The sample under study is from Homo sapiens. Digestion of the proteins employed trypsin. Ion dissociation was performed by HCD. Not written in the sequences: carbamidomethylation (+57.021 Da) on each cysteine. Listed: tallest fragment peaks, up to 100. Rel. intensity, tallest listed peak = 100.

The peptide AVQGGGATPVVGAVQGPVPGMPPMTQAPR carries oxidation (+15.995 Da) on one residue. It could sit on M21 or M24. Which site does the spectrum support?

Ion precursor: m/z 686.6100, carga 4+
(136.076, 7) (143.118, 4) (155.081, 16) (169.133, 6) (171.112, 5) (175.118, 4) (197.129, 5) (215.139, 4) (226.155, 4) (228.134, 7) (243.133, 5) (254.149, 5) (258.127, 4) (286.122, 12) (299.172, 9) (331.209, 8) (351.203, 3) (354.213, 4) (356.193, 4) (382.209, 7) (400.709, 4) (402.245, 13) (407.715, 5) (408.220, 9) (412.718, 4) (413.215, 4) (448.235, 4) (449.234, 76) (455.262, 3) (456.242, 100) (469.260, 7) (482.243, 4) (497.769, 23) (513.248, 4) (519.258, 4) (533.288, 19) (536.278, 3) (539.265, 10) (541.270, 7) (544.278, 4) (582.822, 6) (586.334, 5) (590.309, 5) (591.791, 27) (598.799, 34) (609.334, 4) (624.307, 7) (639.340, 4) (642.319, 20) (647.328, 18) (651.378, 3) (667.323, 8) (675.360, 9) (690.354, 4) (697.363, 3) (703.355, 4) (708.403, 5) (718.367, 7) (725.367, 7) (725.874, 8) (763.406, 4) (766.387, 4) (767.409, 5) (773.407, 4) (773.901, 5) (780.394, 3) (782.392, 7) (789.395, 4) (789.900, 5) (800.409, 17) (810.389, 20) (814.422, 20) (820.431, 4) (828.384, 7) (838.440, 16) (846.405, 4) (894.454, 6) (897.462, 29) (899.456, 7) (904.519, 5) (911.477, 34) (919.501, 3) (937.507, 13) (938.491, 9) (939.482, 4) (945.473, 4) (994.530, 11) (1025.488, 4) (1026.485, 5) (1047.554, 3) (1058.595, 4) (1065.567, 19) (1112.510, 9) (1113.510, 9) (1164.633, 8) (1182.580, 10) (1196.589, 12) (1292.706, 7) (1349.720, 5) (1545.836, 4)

The site is M21, and the peptide is written AVQGGGATPVVGAVQGPVPGM[+15.9949]PPMTQAPR. Checked against y_8^2 at 449.234, y_7 at 800.409 and y_8 at 897.462: M21 fits, no fit for M24.

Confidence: 85%
Fragment matches:
m/z 175.118: y_1 +R
m/z 703.355: y_6
m/z 800.409: y_7 +P
m/z 400.709: y_7^2
m/z 897.462: y_8 +P
m/z 449.234: y_8^2
m/z 171.112: b_2 +AV
m/z 299.172: b_3 +Q
m/z 356.193: b_4 +G
m/z 413.215: b_5 +G
m/z 541.270: b_7 +GA
m/z 642.319: b_8 +T
m/z 838.440: b_10 +PV
m/z 937.507: b_11 +V
m/z 994.530: b_12 +G
m/z 1065.567: b_13 +A
m/z 1164.633: b_14 +V
m/z 1292.706: b_15 +Q
m/z 1349.720: b_16 +G
m/z 1545.836: b_18 +PV
m/z 782.392: y_7-H2O
m/z 1026.485: y_9-H2O
m/z 624.307: b_8-H2O
m/z 820.431: b_10-H2O
m/z 919.501: b_11-H2O
m/z 1047.554: b_13-H2O
m/z 143.118: a_2
m/z 228.134: internal VGA
m/z 254.149: internal GPV
m/z 351.203: internal GPVP
m/z 382.209: internal VQGP